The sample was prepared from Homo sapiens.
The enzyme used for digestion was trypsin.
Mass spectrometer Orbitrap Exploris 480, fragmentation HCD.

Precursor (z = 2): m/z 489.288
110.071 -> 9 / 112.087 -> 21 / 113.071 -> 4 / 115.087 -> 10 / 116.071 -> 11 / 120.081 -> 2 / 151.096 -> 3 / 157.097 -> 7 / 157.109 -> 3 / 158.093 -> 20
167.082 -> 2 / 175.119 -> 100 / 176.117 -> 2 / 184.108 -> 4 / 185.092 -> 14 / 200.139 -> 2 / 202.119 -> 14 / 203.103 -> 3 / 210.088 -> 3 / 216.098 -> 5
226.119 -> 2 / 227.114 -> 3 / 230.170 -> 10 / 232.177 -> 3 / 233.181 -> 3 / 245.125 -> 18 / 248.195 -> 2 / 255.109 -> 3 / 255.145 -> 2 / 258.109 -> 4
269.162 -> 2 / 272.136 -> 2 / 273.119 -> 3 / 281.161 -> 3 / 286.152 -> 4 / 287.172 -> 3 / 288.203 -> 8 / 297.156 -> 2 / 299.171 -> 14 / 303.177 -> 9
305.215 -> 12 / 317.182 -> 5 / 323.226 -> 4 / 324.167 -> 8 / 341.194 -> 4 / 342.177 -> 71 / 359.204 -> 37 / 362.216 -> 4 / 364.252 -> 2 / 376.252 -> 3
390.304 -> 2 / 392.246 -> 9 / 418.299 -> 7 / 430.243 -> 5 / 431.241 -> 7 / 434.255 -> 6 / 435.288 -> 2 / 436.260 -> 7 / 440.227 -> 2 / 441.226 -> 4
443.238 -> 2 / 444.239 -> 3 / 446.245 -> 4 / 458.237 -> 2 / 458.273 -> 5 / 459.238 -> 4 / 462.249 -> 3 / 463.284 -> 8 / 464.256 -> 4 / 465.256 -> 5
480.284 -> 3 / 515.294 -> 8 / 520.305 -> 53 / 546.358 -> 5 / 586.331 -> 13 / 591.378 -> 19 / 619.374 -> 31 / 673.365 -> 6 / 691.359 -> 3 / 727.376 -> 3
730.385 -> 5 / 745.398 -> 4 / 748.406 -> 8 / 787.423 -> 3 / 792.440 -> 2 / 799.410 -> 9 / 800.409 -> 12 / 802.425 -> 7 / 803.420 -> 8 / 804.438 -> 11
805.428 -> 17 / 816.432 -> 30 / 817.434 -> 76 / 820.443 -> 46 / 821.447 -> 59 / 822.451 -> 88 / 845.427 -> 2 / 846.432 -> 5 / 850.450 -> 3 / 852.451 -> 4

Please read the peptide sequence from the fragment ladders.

The precursor's neutral mass is 976.561 Da, given m/z 489.288 and charge 2+.

Reading from the C-terminal end, the y series starts at water plus a proton (19.018):
y1 175.119: +156.101 = R
y3 359.204: +184.085 = a gap that may be P + S (this step gives no order)
y4 458.273: +99.069 = V
y5 515.294: +57.021 = G
y6 586.331: +71.037 = A
From: last y ion; to: whole peptide (MH+); difference: 391.24 = S with the terminal +304.21

b ladder, read from the N-terminal end, beginning with a proton (1.007):
b1 392.246: +391.239 = S with the terminal +304.21
b2 463.284: +71.038 = A
b3 520.305: +57.021 = G
b4 619.374: +99.069 = V
The whole peptide (MH+ - H2O) lies 340.18 above the last b ion, matching an unread stretch

Combined: [TMTpro]-SAGV<gap 184.085>R. These steps give only the mass of each gap.

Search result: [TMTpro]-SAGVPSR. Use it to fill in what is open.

The gap of 184.085 is PS, calculated 184.085.
The peptide's calculated mass is 976.563 Da.

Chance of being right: 99%
Peak assignments: 112.087 is imm R-NH3, 157.109 is y1-H2O, 158.093 is y1-NH3, 175.119 is y1, 245.125 is y2-NH3, 305.215 is whole tag, 341.194 is y3-H2O, 342.177 is y3-NH3, 359.204 is y3, 364.252 is a1, 392.246 is b1, 435.288 is a2, 458.273 is y4, 463.284 is b2, 480.284 is precursor-H2O^2, 515.294 is y5, 520.305 is b3, 586.331 is y6, 591.378 is a4, 619.374 is b4